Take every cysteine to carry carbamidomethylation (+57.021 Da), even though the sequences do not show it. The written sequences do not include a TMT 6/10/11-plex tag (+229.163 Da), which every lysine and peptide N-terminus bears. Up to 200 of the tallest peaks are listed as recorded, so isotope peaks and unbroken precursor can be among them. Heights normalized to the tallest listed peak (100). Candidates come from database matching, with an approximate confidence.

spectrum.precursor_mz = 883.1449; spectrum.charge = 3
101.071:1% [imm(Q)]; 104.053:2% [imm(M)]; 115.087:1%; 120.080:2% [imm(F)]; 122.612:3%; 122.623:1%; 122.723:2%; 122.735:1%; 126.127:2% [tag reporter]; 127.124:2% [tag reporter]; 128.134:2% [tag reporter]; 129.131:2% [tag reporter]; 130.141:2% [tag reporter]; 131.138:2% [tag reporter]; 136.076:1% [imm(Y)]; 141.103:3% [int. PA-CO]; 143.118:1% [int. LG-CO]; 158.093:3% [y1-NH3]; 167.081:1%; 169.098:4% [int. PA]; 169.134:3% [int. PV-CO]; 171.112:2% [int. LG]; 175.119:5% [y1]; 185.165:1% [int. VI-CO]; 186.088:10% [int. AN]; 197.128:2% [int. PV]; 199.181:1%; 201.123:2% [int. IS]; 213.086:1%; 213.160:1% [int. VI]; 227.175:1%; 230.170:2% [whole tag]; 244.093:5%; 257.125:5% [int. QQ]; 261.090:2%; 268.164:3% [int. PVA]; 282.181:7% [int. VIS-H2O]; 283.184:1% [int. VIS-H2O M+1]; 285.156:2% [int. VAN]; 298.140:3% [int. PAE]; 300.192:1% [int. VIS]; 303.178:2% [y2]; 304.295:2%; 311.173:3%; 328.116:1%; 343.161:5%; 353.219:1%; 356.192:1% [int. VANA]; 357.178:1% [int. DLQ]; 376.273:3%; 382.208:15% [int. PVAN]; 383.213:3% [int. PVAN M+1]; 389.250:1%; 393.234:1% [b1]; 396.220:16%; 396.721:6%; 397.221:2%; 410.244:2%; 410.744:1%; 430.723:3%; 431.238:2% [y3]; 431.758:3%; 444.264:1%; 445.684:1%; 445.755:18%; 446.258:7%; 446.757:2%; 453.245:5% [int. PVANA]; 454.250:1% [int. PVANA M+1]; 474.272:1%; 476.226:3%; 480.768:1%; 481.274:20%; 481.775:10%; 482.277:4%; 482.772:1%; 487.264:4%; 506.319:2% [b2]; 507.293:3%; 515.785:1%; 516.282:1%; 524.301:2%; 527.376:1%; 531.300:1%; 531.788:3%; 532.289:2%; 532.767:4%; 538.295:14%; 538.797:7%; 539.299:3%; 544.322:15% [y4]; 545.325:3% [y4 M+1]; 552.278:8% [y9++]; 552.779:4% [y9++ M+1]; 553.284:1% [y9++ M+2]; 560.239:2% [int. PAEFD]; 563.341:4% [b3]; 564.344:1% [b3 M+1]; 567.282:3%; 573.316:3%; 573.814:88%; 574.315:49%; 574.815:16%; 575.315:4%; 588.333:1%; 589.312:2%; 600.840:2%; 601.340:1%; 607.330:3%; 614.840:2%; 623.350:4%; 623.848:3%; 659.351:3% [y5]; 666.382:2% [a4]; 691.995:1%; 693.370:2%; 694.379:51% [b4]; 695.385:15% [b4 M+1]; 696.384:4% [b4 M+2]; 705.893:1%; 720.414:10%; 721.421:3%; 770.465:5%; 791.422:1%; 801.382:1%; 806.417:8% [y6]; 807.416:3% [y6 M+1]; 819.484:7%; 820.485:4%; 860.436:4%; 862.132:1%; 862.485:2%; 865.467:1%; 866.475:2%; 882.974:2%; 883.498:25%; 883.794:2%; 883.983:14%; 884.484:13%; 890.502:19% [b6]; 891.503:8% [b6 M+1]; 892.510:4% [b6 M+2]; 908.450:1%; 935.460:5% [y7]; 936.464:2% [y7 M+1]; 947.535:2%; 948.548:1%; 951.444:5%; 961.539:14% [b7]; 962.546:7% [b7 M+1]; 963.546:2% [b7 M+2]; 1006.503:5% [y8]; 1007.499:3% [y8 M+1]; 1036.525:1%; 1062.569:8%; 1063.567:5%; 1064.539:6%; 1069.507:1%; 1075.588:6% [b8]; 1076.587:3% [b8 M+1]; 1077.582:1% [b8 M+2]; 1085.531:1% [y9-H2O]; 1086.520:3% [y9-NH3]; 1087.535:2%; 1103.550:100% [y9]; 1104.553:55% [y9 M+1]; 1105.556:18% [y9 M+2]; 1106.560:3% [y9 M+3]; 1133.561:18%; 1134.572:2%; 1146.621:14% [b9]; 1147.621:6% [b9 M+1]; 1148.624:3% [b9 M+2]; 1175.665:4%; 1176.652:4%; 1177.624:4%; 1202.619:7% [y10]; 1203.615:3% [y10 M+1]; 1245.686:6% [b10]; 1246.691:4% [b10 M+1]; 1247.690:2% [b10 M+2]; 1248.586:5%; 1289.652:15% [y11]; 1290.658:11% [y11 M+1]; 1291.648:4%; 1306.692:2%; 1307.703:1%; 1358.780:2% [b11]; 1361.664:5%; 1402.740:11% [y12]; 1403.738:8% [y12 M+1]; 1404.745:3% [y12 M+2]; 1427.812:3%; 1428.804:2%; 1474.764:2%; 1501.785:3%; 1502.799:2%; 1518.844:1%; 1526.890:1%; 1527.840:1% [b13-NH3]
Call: YLGMPVANAVISVPAEFDLQQR
Confidence: 99%
Modifications: only the fixed ones; Formula: C117[13C]4H192N29[15N]O34S; Monoisotopic mass: 2646.4042 Da; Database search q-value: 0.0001; Observed mass: 2646.413 Da; Order not fixed by the main ion series: P5-V6

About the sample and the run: Organism of origin: Rattus norvegicus. Recorded for this sample: material: adenohypophysis; multiplexed conditions: negative control and GnRH (gonadorelin) treated. Cleavage enzyme: trypsin. For these measurements the instrument was Q Exactive HF and fragmentation was done by HCD.